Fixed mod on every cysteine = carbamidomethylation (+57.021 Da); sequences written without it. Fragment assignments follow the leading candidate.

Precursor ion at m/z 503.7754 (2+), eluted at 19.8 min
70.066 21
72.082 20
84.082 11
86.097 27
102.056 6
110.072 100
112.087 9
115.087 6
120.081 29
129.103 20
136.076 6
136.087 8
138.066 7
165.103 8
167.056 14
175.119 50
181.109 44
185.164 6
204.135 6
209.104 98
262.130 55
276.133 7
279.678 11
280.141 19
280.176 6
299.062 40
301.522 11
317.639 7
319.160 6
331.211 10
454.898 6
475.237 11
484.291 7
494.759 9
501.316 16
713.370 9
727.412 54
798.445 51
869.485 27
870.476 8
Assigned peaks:
m/z 175.119: y1
m/z 501.316: y5
m/z 727.412: y7
m/z 798.445: y8
m/z 869.485: y9
m/z 209.104: b2
m/z 280.141: b3
m/z 484.291: y5-NH3
m/z 262.130: b3-H2O
m/z 181.109: a2
m/z 70.066: Imm-P
m/z 72.082: Imm-V
m/z 102.056: Imm-E
m/z 110.072: Imm-H
m/z 112.087: Imm-R-NH3
Possible peptides: {"HAAPEGVAVR": 0.99}
Mods: none | Elemental formula: C43H71N15O13 | Cleavages seen: 5 of 9

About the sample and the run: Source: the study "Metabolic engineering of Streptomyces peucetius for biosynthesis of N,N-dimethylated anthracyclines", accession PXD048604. The sample is from Streptomyces peucetius subsp. caesius. enzyme=trypsin. Instrument used: Q Exactive HF. Fragmentation used: HCD.